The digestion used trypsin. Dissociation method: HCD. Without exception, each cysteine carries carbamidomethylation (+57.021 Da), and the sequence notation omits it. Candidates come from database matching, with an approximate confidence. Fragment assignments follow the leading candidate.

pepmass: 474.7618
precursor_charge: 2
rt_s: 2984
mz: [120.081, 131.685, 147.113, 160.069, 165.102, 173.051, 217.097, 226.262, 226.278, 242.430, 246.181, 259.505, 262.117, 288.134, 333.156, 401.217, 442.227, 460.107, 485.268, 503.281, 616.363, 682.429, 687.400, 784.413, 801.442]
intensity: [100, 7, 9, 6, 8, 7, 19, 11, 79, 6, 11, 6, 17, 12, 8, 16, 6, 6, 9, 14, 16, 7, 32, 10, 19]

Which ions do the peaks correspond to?
120.081 [F immonium]; 147.113 [y1]; 246.181 [y2]; 262.117 [b2]; 333.156 [b3]; 442.227 [internal ALEQ]; 485.268 [y4-18]; 503.281 [y4]; 616.363 [y5]; 687.400 [y6]; 801.442 [y7]

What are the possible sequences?
FNALEQVK (near certain)

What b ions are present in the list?
b2 and b3.

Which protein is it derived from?
Cytochrome b559 subunit alpha (psbE, P48268, Chlamydomonas reinhardtii), residues 70 to 77.